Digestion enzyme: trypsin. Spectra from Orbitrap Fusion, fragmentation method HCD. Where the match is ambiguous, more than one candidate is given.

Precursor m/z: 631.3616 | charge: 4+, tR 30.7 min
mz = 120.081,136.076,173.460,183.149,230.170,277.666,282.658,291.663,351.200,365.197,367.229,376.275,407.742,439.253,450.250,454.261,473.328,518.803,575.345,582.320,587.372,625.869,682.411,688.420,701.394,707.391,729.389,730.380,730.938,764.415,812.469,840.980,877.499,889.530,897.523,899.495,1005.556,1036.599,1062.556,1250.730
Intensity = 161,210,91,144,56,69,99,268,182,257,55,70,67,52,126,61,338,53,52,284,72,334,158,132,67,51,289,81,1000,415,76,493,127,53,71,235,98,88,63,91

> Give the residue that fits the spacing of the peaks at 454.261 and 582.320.
It works out to 128.059, which fits glutamine (Q) (residue mass 128.059).

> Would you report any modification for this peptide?
Yes. Modification list: a TMT 6/10/11-plex tag on the N-terminus and a TMT 6/10/11-plex tag on K15.

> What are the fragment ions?
120.081 (F immonium); 136.076 (Y immonium); 230.170 (whole tag); 282.658 (b3-H2O^2+); 291.663 (b3^2+); 365.197 (b4^2+); 367.229 (b1); 450.250 (b6^2+); 454.261 (b2); 518.803 (y6^2+); 575.345 (y7^2+); 582.320 (b3); 625.869 (y8^2+); 682.411 (y9^2+); 701.394 (a4); 729.389 (b4); 730.938 (y10^2+); 812.469 (y11^2+); 840.980 (y12^2+); 889.530 (y5); 897.523 (y13^2+); 899.495 (b6); 1036.599 (y6); 1062.556 (b7); 1250.730 (y8)

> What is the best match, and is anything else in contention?
[TMT6plex]-HSQFIGYPITLFVEK[TMT6plex]ER
Match confidence: 0.99

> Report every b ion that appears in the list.
b1, b2, b3, b4, b6 and b7.